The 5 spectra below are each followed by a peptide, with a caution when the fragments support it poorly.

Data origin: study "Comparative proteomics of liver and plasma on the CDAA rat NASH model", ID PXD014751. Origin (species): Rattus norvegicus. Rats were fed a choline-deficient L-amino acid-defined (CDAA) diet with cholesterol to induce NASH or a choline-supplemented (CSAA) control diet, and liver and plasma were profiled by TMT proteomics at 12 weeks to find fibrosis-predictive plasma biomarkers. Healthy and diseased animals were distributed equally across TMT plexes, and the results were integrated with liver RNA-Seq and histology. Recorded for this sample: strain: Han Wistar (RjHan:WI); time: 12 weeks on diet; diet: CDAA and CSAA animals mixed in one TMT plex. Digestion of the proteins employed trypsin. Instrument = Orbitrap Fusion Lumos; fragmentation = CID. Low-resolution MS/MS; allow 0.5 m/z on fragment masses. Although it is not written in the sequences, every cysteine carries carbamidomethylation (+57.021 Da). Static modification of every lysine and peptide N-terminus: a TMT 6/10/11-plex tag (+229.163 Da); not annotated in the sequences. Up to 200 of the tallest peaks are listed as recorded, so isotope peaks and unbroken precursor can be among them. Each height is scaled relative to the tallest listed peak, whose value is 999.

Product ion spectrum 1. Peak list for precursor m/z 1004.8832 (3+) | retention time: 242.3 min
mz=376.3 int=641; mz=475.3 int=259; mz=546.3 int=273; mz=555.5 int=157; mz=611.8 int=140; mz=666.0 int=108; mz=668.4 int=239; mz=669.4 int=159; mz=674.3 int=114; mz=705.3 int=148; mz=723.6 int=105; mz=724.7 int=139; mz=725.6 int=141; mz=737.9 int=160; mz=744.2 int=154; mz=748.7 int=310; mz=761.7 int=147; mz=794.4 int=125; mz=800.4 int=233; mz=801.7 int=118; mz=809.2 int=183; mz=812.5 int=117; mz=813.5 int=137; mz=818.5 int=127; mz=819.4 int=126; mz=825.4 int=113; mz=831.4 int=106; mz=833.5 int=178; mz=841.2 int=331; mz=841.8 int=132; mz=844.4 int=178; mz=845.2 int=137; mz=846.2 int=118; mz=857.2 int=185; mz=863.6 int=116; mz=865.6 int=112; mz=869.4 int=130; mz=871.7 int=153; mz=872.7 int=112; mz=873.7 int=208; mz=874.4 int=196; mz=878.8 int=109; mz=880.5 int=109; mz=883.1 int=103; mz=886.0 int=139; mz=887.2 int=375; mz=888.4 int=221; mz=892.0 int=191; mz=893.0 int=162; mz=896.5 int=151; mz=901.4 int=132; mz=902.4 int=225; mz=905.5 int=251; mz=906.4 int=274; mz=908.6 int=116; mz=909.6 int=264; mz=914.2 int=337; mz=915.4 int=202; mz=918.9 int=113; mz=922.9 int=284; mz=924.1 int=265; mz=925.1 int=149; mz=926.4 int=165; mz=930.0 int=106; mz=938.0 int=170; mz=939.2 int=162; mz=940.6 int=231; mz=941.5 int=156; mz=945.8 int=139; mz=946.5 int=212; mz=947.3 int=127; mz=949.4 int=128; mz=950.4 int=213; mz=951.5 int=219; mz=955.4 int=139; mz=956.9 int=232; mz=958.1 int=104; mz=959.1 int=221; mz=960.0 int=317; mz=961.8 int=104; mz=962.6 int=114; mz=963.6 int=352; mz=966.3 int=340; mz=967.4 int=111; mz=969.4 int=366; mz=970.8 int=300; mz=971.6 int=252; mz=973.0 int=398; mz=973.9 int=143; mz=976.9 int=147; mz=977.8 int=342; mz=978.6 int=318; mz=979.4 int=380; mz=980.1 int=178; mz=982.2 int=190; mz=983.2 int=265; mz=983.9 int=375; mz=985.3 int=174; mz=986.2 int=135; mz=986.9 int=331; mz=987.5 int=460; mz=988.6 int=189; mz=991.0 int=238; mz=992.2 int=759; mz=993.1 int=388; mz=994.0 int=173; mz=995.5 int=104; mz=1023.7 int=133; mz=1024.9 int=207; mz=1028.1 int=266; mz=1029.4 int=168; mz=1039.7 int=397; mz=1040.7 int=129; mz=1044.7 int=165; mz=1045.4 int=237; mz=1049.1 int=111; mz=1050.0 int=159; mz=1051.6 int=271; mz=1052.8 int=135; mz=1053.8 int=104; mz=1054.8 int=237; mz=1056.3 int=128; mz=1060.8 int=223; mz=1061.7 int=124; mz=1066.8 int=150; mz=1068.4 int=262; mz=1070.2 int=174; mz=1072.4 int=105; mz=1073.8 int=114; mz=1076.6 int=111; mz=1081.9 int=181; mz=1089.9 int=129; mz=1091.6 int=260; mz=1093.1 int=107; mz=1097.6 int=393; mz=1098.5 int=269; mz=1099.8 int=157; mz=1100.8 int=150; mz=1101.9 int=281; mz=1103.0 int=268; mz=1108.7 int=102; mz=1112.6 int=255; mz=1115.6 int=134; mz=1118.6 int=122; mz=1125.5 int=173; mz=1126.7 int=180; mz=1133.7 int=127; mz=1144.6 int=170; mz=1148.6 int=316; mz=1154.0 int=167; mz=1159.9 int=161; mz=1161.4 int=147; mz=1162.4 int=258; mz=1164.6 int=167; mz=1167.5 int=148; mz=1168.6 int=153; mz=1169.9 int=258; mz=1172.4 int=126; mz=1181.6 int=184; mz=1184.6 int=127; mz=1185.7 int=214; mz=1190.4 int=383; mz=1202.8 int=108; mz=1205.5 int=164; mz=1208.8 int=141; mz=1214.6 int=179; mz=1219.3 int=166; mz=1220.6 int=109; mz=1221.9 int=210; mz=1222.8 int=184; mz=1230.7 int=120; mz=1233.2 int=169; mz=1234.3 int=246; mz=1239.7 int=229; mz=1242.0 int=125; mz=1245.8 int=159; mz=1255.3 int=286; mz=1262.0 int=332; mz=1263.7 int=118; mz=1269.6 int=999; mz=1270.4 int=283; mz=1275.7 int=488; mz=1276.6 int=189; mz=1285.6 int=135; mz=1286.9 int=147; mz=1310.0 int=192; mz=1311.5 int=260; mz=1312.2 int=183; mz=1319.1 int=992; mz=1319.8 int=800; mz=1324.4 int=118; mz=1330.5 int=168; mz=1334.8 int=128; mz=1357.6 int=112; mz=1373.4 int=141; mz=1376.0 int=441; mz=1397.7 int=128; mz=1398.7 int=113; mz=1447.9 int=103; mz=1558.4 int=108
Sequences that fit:
  VLILGSGGLSIGQAGEFDYSGSQAVK at M+1 | 45%
  VLILGSGGLSIGQ(+0.98)AGEFDYSGSQAVK | 35%
The extra dalton could be deamidation or an isotope peak.
Peak annotations for the leading candidate: y1 = 376.3 | y2 = 475.3 | y3 = 546.3 | b3 = 555.5 | b4 = 668.4 | y4 = 674.3 | b5 = 725.6 | b14++ = 748.7 | b6 = 812.5 | y6 = 818.5 | y15++ = 887.2 | y7 = 905.5 | b18-H2O++ = 963.6 | b18++ = 973.0 | y17++ = 986.9 | b9 = 1039.7 | b9 iso1 = 1040.7 | b20++ = 1097.6 | b10 = 1126.7 | b11 = 1239.7 | b24++ = 1269.6 | b25++ = 1319.1

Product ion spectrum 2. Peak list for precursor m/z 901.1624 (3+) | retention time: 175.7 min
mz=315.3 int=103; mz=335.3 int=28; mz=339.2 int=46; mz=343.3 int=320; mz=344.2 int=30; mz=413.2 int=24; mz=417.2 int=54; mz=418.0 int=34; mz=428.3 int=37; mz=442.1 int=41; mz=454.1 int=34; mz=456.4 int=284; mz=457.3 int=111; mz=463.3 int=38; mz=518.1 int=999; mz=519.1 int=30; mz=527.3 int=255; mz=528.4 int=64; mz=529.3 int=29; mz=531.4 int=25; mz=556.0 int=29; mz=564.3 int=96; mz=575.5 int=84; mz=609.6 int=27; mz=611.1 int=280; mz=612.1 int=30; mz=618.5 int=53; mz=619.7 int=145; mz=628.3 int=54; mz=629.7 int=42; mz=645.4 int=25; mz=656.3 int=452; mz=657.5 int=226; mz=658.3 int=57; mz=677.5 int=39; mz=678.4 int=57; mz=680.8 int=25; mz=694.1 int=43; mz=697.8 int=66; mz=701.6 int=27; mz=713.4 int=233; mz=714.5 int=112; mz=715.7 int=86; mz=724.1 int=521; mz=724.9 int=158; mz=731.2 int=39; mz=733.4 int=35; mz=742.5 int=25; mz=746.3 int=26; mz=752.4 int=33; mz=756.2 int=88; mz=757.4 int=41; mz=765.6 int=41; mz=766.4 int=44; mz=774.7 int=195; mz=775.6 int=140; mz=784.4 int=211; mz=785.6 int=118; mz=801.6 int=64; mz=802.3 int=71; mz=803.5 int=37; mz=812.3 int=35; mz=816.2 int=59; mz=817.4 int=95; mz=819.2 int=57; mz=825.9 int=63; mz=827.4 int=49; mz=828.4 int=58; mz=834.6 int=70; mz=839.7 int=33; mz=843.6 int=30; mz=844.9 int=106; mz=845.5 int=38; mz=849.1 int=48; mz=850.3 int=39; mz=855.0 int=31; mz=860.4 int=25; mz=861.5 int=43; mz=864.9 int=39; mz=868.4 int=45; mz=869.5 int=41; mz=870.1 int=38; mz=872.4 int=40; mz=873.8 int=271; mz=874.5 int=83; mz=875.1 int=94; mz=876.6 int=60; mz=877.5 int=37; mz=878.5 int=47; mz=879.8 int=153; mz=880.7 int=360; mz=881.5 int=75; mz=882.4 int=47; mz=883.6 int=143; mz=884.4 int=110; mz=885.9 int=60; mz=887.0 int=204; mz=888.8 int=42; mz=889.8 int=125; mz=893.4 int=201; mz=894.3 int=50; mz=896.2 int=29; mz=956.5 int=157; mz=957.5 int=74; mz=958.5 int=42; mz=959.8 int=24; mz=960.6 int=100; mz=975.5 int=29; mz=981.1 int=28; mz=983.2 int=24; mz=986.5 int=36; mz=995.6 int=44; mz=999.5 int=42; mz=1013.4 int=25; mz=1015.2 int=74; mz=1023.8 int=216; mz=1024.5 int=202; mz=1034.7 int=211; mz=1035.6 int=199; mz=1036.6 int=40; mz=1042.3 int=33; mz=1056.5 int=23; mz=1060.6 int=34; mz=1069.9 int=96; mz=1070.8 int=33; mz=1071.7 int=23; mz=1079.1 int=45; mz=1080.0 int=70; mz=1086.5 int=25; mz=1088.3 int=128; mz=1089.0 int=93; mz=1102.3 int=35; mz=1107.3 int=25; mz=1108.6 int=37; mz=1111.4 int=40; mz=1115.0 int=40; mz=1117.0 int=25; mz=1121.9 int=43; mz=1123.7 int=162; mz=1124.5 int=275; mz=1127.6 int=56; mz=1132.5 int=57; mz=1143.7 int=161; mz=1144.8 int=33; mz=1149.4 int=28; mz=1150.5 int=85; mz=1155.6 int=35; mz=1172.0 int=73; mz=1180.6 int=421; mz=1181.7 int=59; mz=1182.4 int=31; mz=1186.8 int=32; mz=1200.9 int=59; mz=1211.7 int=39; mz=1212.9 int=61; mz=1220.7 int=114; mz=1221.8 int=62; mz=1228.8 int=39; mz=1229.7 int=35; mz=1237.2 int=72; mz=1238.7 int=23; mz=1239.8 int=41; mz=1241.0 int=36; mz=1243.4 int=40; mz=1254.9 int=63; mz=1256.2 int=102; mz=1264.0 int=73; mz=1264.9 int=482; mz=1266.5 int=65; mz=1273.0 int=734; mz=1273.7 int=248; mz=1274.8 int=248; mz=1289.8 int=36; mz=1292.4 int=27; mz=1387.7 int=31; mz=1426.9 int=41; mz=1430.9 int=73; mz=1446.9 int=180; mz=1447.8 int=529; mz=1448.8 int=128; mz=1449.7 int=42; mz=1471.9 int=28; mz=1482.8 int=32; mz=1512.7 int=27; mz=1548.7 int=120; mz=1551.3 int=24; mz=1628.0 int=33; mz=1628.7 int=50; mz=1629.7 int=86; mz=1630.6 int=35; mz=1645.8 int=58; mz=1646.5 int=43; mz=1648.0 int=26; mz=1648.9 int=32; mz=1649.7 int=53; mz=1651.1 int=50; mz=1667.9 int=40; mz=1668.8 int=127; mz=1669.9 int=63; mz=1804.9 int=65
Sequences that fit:
  IIAEGAN(+0.98)GPTTPEADKIFLER | 90%
Peak annotations: a1 = 315.3 | b1 = 343.3 | y3 = 417.2 | b2 = 456.4 | b2 iso1 = 457.3 | y6++ = 518.1 | b3 = 527.3 | b3 iso1 = 528.4 | y4 = 564.3 | y7++ = 575.5 | y8++ = 611.1 | b4 = 656.3 | b4 iso1 = 657.5 | y5 = 677.5 | b5 = 713.4 | b5 iso1 = 714.5 | y10++ = 724.1 | y11++ = 774.7 | b6 = 784.4 | b6 iso1 = 785.6 | y13++ = 873.8 | b8 = 956.5 | b8 iso1 = 957.5 | y17++ = 1023.8 | y6 = 1034.7 | b17++ = 1069.9 | y18++ = 1088.3 | y19++ = 1123.7 | y8 = 1220.7 | y8 iso1 = 1221.8 | y10 = 1446.9 | y12 = 1648.9

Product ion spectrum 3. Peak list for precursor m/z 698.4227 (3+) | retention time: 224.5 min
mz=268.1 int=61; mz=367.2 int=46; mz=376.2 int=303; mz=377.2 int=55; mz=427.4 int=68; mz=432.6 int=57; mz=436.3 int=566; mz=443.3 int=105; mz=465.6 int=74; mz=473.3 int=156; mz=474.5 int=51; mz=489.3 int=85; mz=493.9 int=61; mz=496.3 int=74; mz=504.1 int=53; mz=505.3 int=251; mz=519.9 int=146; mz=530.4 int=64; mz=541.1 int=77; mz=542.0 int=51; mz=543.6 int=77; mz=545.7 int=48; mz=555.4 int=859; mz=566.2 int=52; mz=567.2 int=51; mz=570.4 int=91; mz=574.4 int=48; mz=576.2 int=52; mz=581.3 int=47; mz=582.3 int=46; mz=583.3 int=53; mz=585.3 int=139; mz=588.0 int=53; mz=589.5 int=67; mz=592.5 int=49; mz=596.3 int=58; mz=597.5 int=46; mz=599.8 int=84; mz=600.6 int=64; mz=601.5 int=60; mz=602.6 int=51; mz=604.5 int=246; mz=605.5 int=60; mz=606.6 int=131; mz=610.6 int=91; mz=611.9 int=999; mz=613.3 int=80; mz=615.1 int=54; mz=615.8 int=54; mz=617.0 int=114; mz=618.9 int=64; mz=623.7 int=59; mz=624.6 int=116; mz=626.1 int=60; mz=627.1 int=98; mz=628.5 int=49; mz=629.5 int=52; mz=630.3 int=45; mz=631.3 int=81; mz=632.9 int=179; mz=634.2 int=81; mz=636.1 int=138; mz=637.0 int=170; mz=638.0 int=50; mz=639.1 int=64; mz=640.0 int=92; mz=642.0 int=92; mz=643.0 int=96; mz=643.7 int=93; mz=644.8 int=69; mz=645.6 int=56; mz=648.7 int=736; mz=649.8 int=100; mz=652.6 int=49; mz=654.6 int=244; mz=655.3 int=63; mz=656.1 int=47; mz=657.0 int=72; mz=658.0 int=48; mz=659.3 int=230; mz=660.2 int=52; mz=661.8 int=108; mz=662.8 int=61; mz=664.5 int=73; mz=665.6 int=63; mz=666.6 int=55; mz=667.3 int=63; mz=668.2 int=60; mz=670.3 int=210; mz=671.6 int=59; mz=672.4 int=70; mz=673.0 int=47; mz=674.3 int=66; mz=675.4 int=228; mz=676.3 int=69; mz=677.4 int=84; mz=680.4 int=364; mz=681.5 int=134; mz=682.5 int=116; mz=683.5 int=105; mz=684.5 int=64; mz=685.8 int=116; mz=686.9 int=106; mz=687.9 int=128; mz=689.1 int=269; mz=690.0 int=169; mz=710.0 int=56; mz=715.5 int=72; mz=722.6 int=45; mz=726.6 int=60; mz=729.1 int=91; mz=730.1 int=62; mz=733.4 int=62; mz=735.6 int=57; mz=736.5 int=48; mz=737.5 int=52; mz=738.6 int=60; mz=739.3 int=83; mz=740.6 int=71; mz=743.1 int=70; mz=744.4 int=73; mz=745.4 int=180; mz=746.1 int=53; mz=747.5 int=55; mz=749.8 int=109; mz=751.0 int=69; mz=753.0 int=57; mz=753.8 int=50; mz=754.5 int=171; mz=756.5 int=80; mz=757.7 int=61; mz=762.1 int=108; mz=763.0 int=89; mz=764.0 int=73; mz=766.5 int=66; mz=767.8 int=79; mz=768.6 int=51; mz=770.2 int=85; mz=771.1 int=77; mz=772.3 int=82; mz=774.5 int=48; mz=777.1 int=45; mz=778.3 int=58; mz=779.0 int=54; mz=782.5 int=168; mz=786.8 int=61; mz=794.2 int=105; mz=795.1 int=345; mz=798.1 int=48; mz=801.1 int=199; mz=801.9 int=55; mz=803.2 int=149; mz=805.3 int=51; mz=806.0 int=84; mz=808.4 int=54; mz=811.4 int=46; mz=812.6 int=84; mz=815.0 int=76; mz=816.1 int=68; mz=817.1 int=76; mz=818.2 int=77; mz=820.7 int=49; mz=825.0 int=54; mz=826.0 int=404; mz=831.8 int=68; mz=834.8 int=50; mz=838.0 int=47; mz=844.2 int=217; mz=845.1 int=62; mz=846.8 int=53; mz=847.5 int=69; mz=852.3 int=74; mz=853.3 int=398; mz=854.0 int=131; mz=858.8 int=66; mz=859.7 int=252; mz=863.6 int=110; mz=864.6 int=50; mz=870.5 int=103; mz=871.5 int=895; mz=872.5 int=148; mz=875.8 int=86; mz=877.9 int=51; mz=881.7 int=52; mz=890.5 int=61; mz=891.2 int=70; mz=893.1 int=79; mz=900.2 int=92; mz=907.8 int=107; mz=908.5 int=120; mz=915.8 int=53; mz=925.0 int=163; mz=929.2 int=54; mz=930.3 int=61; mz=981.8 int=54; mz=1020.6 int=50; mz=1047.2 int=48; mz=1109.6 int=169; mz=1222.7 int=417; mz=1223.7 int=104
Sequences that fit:
  LLNLPEEAIPVAVEK | 99%
Peak annotations: y1 = 376.2 | y1 iso1 = 377.2 | y6++ = 436.3 | y2 = 505.3 | b8++ = 555.4 | b3 = 570.4 | y3 = 604.5 | y3 iso1 = 605.5 | b9++ = 611.9 | y4 = 675.4 | y4 iso1 = 676.3 | b12++ = 745.4 | y5 = 774.5 | b13++ = 795.1 | b14++ = 859.7 | y6 = 871.5 | y6 iso1 = 872.5 | b8 = 1109.6 | b9 = 1222.7 | b9 iso1 = 1223.7

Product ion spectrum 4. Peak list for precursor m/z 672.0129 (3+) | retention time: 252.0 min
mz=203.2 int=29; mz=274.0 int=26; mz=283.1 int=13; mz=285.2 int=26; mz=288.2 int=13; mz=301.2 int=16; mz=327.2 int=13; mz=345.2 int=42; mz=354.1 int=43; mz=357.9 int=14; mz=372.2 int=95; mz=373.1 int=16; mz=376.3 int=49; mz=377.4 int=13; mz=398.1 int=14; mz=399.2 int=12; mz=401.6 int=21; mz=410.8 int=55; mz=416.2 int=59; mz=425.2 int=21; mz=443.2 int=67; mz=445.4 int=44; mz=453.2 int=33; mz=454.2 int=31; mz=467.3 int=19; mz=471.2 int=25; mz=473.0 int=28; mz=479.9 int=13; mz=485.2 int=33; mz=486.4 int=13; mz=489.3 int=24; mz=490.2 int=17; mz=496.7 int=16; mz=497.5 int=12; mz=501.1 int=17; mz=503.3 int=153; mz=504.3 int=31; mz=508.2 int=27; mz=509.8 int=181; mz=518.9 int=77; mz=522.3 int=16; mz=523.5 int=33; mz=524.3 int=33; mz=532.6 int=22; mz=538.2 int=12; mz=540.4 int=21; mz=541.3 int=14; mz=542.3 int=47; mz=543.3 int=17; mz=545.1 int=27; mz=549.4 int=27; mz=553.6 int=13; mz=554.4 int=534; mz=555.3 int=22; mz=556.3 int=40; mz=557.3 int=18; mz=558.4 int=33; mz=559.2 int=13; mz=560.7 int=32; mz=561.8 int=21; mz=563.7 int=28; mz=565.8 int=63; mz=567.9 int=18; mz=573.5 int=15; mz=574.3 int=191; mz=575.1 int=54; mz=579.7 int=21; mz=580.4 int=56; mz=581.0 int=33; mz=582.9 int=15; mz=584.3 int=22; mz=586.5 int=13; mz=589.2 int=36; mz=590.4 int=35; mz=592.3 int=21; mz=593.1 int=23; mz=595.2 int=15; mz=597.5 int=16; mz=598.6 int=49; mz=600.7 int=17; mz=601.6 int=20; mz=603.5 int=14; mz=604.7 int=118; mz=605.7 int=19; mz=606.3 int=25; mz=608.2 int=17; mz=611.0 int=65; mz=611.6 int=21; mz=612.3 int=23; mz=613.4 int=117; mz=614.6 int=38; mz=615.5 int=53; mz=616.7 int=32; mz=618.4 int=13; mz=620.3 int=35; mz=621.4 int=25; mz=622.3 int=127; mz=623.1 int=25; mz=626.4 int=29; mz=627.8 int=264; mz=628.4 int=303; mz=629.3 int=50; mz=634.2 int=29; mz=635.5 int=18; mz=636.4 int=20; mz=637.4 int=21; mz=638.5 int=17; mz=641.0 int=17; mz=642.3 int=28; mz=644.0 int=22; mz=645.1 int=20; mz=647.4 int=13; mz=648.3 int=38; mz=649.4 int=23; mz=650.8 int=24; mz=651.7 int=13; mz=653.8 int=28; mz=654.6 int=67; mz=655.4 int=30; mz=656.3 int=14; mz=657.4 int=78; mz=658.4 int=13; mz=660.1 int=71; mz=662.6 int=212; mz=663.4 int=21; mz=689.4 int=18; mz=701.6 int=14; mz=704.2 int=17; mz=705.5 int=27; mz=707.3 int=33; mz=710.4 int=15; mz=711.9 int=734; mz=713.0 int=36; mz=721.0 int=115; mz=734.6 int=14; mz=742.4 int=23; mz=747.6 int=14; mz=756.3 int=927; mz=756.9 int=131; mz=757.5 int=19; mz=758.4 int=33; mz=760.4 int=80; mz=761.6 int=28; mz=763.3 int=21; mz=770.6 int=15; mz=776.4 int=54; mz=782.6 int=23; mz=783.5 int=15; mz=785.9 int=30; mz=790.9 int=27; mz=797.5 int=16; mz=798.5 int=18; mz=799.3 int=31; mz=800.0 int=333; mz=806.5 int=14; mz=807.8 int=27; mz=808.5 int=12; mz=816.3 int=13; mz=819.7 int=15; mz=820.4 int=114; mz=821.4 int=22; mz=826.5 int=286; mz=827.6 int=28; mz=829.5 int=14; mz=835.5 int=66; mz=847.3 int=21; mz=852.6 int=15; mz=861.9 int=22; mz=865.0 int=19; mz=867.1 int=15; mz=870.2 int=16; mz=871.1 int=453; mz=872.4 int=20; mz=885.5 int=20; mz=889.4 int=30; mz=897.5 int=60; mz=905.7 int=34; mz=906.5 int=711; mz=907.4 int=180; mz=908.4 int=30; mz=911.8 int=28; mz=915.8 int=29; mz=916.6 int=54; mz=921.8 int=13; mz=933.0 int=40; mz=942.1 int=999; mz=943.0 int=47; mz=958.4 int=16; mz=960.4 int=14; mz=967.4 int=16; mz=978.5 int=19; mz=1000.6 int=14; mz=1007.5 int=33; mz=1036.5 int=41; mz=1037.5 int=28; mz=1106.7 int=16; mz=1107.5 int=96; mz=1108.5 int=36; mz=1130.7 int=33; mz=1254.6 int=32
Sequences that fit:
  NFESLSEAFSVASAAAAL | 90%
Peak annotations: y2 = 203.2 | y3 = 274.0 | y4 = 345.2 | y5 = 416.2 | y6-H2O = 485.2 | y6-H2O iso1 = 486.4 | y6 = 503.3 | y6 iso1 = 504.3 | b8++ or y12++ = 554.4 | y7-H2O = 556.3 | y7-H2O iso1 = 557.3 | y7 = 574.3 | y7 iso1 = 575.1 | a3 = 592.3 | b3 = 620.3 | b9++ = 627.8 | b4 = 707.3 | b11-H2O++ = 711.9 | b11++ = 721.0 | b12++ = 756.3 | y9 = 760.4 | b13++ = 800.0 | b5 = 820.4 | b5 iso1 = 821.4 | b14-H2O++ = 826.5 | b15++ = 871.1 | b16++ = 906.5 | y10 or b6 = 907.4 | b17++ = 942.1 | b7 = 1036.5 | b7 iso1 = 1037.5 | y12 or b8 = 1107.5 | b9 = 1254.6

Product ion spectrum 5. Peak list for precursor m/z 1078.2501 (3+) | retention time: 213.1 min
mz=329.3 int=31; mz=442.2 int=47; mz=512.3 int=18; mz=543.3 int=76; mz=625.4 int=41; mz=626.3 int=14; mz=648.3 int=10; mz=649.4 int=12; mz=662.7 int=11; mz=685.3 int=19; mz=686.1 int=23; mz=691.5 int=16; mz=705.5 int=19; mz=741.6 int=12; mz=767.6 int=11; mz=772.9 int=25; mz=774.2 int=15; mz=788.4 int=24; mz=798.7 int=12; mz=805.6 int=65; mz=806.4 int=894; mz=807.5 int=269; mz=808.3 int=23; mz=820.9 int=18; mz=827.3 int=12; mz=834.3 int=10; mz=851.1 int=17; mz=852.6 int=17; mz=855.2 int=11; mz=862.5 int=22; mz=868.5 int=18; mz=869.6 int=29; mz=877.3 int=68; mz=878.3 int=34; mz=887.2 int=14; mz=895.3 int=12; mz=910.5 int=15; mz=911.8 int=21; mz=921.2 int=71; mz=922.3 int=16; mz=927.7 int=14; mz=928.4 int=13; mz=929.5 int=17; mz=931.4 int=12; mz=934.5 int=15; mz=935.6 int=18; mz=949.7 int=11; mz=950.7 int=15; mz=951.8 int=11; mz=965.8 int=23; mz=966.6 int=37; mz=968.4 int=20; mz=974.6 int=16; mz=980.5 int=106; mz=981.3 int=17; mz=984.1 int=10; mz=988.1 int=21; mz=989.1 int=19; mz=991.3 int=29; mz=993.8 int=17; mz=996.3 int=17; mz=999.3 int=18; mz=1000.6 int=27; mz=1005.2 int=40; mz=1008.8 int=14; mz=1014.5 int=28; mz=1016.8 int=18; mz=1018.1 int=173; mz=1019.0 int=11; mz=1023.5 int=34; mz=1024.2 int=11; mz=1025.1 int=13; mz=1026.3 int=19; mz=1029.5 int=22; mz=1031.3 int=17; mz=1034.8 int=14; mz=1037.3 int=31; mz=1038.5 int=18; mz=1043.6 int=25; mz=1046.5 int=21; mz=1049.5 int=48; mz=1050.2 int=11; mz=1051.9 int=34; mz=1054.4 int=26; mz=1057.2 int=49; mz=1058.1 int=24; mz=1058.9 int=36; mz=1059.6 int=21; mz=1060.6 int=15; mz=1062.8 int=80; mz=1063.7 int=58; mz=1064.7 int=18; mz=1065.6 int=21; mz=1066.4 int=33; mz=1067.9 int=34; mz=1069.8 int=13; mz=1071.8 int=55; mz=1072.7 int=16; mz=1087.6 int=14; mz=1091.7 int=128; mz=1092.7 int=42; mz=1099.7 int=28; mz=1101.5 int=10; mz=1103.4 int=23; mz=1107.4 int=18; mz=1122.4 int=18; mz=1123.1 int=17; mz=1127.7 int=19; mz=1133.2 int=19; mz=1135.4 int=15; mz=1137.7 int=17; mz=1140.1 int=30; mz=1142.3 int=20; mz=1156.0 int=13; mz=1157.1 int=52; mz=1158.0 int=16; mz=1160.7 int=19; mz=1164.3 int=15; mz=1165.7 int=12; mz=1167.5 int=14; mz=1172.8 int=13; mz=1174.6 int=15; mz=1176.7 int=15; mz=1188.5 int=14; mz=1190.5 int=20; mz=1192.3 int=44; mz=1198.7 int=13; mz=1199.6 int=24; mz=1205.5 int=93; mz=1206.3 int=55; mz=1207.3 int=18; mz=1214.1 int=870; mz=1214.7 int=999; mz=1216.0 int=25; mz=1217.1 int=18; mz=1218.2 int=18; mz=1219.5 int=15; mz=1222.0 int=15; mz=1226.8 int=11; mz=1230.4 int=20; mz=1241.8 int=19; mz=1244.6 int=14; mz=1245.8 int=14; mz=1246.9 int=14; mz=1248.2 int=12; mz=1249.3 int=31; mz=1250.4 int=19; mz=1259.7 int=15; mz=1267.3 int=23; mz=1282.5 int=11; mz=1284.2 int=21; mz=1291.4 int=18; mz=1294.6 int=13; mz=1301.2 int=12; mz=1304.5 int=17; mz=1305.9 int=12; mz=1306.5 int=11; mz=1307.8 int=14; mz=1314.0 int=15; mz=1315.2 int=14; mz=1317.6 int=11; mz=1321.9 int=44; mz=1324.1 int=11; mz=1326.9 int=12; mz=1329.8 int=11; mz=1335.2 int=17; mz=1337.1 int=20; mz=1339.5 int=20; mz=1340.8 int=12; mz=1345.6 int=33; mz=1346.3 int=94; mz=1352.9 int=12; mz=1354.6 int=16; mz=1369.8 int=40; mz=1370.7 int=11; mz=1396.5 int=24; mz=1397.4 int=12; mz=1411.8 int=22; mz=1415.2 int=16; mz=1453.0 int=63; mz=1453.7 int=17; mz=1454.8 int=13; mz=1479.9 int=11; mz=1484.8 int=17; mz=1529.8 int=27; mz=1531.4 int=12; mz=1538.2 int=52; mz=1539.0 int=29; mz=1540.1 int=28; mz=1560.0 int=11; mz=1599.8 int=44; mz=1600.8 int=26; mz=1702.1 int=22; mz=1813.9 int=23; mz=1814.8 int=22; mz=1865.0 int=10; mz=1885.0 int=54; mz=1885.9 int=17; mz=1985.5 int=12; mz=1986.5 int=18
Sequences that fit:
  VLTPTQVMNRPSSISWDGLDPGKLY | 99%
Peak annotations: b1 = 329.3 | b2 = 442.2 | b3 = 543.3 | y5 = 806.4 | y5 iso1 = 807.5 | b6 = 869.6 | b7 = 968.4 | b23+++ = 980.5 | b24+++ = 1018.1 | b17-H2O++ = 1062.8 | y8 = 1091.7 | y8 iso1 = 1092.7 | b20-H2O++ or b20-NH3++ = 1205.5 | b20++ = 1214.1 | y22++ = 1345.6 | b10 = 1369.8 | b10 iso1 = 1370.7